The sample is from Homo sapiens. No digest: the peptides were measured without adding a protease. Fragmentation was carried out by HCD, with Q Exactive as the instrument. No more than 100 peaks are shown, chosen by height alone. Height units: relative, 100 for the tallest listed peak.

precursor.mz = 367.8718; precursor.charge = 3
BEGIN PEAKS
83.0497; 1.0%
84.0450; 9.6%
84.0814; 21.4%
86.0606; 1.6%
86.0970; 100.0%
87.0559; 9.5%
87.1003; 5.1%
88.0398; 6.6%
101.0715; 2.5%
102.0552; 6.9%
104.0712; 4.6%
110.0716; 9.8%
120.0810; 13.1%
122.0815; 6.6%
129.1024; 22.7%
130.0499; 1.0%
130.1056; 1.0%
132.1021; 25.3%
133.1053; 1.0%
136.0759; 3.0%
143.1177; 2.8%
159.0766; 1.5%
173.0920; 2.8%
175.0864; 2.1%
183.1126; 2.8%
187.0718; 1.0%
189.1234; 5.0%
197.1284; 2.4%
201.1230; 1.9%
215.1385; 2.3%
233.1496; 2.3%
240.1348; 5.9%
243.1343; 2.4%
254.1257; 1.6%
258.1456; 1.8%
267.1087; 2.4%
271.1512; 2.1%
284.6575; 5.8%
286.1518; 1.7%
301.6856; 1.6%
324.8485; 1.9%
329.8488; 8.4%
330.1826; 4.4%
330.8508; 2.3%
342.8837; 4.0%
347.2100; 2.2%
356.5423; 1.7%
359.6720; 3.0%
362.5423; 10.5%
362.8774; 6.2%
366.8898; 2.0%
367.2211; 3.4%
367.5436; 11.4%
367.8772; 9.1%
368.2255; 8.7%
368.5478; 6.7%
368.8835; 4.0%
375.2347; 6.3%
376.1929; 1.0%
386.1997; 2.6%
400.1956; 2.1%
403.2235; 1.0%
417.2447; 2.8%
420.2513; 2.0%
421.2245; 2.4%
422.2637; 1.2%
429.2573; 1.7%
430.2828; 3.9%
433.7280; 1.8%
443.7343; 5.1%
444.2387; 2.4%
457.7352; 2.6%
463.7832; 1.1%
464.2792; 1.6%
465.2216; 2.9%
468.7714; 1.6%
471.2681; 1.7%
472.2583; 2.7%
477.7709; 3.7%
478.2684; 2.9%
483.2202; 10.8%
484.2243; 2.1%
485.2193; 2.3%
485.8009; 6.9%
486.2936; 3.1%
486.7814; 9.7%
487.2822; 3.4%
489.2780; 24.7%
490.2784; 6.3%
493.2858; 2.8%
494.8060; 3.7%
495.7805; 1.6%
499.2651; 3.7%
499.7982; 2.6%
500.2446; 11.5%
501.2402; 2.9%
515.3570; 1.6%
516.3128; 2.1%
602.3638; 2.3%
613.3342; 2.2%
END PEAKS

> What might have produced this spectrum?
KEAGNINRSL
Confidence: 99%

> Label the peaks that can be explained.
- 86.0970: imm L/I
- 132.1021: y1
- 489.2780: y4
- 84.0814: imm K-NH3
- 500.2446: b5
- 483.2202: b5-NH3
- 84.0450: imm E-H2O
- 87.0559: imm N
- 102.0552: imm E
- 490.2784: y4 isotope
- 375.2347: y3
- 240.1348: b2-H2O
- 87.1003: imm L/I isotope
- 472.2583: y4-NH3
- 386.1997: b4
- 602.3638: y5
- 613.3342: b6
- 271.1512: NR internal
- 484.2243: b5-NH3 isotope
- 201.1230: y2-H2O
- 433.7280: b8-NH3^2+
- 258.1456: b2
- 471.2681: y4-H2O
- 301.6856: y5^2+
- 133.1053: y1 isotope